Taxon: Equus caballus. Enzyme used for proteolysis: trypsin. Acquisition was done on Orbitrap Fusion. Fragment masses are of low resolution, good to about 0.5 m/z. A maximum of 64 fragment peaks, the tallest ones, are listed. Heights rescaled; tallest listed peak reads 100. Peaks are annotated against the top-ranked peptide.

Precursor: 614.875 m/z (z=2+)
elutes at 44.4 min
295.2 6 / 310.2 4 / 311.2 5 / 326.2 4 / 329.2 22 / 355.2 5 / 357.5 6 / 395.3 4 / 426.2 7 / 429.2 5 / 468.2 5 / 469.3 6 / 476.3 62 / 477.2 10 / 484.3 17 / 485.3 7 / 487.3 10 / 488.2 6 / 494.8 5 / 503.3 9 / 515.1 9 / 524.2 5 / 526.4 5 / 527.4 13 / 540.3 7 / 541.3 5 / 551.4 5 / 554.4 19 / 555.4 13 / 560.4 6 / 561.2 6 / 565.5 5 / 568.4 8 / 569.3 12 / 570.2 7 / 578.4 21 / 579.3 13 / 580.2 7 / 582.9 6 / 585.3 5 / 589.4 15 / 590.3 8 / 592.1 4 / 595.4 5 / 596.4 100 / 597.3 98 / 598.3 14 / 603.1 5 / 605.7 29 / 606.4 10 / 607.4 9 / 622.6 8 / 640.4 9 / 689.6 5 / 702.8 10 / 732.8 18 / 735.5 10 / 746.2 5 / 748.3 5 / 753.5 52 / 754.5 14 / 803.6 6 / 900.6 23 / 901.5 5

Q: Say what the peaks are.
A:
311.2  y3-H2O+
329.2  y3+
355.2  b4+
426.2  b5+
476.3  y4+
477.2  y4+ 13C
527.4  b6+
589.4  y5+
590.3  y5+ 13C
640.4  b7+
735.5  b8-H2O+
753.5  b8+
754.5  b8+ 13C
803.6  y7+
900.6  b9+
901.5  b9+ 13C

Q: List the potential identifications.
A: AAVLATLLFPGR, probability 0.99

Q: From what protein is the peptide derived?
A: Methylthioribulose-1-phosphate dehydratase (APIP, A0A5F5PRB9), residues 300 to 311.